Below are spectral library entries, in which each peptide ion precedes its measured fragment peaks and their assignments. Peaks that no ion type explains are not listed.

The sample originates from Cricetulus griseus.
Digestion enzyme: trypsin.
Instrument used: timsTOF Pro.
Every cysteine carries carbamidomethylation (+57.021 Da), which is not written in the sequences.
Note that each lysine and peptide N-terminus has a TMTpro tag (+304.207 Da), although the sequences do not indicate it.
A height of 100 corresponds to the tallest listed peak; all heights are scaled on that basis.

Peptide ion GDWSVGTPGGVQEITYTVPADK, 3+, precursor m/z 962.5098
136.0770=4 "immonium Y"
212.1030=5 "int(PGG)"
215.1380=3 "int(IT)"
371.1910=4 "int(QEI)"
451.3210=8 "y1"
566.3450=4 "y2"
568.2710=13 "int(PGGVQE)"
637.3740=2 "y3"
734.4340=100 "y4"
750.3800=6 "b4"
833.5090=10 "y5"
849.4390=21 "b5"
906.4640=9 "b6"
934.5550=11 "y6"
989.4950=2 "b7-H2O"
1007.5120=59 "b7"
1218.6060=3 "b10"
1299.6670=3 "b11-H2O"
1427.7230=4 "b12-H2O"
1556.7581=7 "b13-H2O"
1574.7720=30 "b13"
1669.8350=5 "b14-H2O"
1770.8770=6 "b15-H2O"
1933.9650=2 "b16-H2O"
ID confidence: 99%